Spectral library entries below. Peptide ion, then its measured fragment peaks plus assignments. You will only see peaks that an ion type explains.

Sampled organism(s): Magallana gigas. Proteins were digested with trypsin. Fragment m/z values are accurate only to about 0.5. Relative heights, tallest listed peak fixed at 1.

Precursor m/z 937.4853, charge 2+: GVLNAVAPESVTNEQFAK
438.25	0.054 <b5-NH3+>
526.36	0.022 <a6+>
537.26	0.094 <b6-NH3+>
554.33	0.065 <b6+>
597.39	0.030 <a7+>
608.35	0.233 <b7-NH3+>
609.33	0.049 <b7-NH3+ isotope>
625.39	0.137 <b7+ or y11++>
736.44	0.035 <y6+>
837.32	0.145 <y7+>
851.48	0.033 <b9+>
1023.42	0.057 <y9+>
1024.48	0.022 <y9+ isotope>
1037.57	0.023 <b11+>
1152.45	0.026 <y10+>
1249.56	1.000 <y11+>
1250.55	0.434 <y11+ isotope>
1320.60	0.549 <y12+>
1321.63	0.285 <y12+ isotope>
1419.63	0.111 <y13+>
1420.68	0.053 <y13+ isotope>
1490.65	0.026 <y14+>
P(correct): 99%

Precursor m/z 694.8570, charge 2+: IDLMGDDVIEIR
288.36	0.091 <y2+>
342.36	0.164 <b3+>
417.37	0.225 <y3+>
473.32	0.078 <b4+>
530.36	0.283 <b5+ or y4+>
580.71	0.580 <y10++>
629.53	0.112 <y5+>
645.46	0.117 <b6+>
686.10	0.594 <precursor-H2O++>
742.46	0.077 <b7-H2O+>
744.49	0.185 <y6+>
745.50	0.079 <y6+ isotope>
859.45	0.272 <b8+ or y7+>
916.52	1.000 <y8+>
917.50	0.159 <y8+ isotope>
972.50	0.128 <b9+>
1047.50	0.334 <y9+>
1048.46	0.068 <y9+ isotope>
1214.61	0.073 <b11+>
P(correct): 99%

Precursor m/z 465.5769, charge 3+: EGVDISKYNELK
268.21	0.033 <b3-H2O+>
383.25	0.199 <b4-H2O+>
384.27	0.026 <b4-H2O+ isotope>
389.32	0.030 <y3+>
441.39	1.000 <y7++>
496.16	0.282 <b5-H2O+>
497.65	0.214 <y8++>
503.24	0.055 <y4+>
504.35	0.012 <y4+ isotope>
555.45	0.214 <y9++>
666.34	0.079 <y5+>
667.42	0.020 <y5+ isotope>
P(correct): 99%